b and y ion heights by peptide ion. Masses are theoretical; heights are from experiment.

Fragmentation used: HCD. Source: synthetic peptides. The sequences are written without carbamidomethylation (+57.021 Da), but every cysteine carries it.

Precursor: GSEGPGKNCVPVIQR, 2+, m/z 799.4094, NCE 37
145.061; 40 b2
175.119; 260 y1
274.103; 20 b3
303.178; 130 y2
331.125; 30 b4
416.262; 140 y3
515.330; 60 y4
557.313; 70 y9^2
585.824; 20 y10^2
612.383; 999 y5
634.351; 190 y11^2
662.861; 220 y12^2
711.451; 180 y6
727.383; 30 y13^2
871.482; 470 y7
985.525; 889 y8
1113.620; 140 y9
1170.641; 220 y10
1267.694; 150 y11
1324.715; 40 y12

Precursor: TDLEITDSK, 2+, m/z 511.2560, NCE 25
147.113; 20 y1
217.082; 779 b2
234.145; 230 y2
330.166; 240 b3
349.172; 80 y3
403.219; 180 y7^2
450.219; 340 y4
459.209; 220 b4
460.732; 10 y8^2
563.304; 659 y5
572.293; 80 b5
673.340; 10 b6
692.346; 739 y6
788.367; 20 b7
805.430; 999 y7
920.457; 190 y8

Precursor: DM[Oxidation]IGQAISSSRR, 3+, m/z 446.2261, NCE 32
175.119; 230 y1
253.146; 20 y4^2
263.070; 280 b2
296.662; 20 y5^2
353.204; 40 y6^2
388.722; 100 y7^2
452.752; 110 y8^2
481.262; 999 y9^2
505.284; 40 y4
537.804; 779 y10^2
592.316; 80 y5
705.400; 30 y6
776.437; 40 y7

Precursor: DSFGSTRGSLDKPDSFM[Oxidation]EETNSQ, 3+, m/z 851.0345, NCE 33
147.076; 999 y1
203.066; 120 b2
234.108; 679 y2
348.151; 60 y3
350.135; 20 b3
407.156; 40 b4
449.199; 20 y4
674.828; 40 b13^2
732.342; 70 b14^2
751.337; 80 b7
775.858; 30 b15^2
849.392; 30 b16^2
895.390; 80 b9
922.910; 40 b17^2
978.934; 40 y17^2
987.431; 80 b18^2
1008.474; 200 b10
1051.952; 80 b19^2
1102.476; 60 b20^2
1123.501; 400 b11
1159.498; 80 b21^2
1251.596; 150 b12